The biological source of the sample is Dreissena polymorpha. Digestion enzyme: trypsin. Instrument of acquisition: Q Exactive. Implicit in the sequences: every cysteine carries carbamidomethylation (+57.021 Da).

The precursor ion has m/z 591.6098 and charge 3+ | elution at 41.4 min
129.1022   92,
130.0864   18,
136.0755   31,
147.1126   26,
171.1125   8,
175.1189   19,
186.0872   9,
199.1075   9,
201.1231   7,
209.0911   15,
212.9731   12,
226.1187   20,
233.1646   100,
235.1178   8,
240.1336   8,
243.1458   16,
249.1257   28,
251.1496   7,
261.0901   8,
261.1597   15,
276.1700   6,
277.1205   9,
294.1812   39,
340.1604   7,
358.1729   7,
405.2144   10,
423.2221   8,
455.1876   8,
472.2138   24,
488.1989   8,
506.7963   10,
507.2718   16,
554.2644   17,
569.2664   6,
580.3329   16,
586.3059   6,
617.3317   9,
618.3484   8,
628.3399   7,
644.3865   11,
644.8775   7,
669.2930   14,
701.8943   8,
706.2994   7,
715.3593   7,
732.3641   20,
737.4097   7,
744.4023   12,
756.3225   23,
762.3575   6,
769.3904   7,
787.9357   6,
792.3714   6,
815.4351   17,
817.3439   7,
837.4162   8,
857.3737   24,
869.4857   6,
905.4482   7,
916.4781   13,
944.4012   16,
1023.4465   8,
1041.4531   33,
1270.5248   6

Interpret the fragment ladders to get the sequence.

The precursor ion (m/z 591.6098, charge 3+) has a neutral mass of 1771.808 Da.

Start at 19.018 (water plus a proton) and follow the y series from the C-terminus:
y1 147.1126: +128.0948 = K
y2 294.1812: +147.0686 = F
y3 423.2221: +129.0409 = E
y4 554.2644: +131.0423 = M
y5 669.2930: +115.0286 = D
y6 756.3225: +87.0295 = S
y7 857.3737: +101.0512 = T
y8 944.4012: +87.0275 = S
y9 1041.4531: +97.0519 = P
y11 1270.5248: +229.0717 = a gap that fits D + N (order open)
Delta (MH+ - last y): 502.29 = a gap of unknown composition

b ions: N-terminus first, starting mass one proton (1.007):
b2 261.1597: +260.1524 = a gap that fits F + L/I (order open)
b? 732.3641: +471.2044 = a gap of unknown composition

Between the cleavages of b 261.1597 and y 1270.5248, by the precursor mass: 242.14 = a gap that fits E + L/I, or K + N (order open)

These steps get as far as [260.1524][242.14][229.0717]PSTSDMEFK, leaving the gaps open.

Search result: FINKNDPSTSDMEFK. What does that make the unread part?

FI weighs 260.152, for the gap of 260.1524.
NK weighs 242.138, for the gap of 242.14.
ND weighs 229.070, for the gap of 229.0717.
Total: 1771.809 Da calculated, 1771.808 Da from the precursor.

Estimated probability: 0.99
Peak identities: 129.1022: y1-18 | 130.0864: y1-17 | 147.1126: y1 | 233.1646: a2 | 243.1458: b2-18 | 261.0901: int. ME | 261.1597: b2 | 276.1700: y2-18 | 277.1205: int. EF | 294.1812: y2 | 358.1729: b3-17 | 405.2144: y3-18 | 423.2221: y3 | 472.2138: int. NKND | 488.1989: int. PSTSD | 554.2644: y4 | 669.2930: y5 | 732.3641: b6 | 756.3225: y6 | 857.3737: y7 | 944.4012: y8 | 1023.4465: y9-18 | 1041.4531: y9 | 1270.5248: y11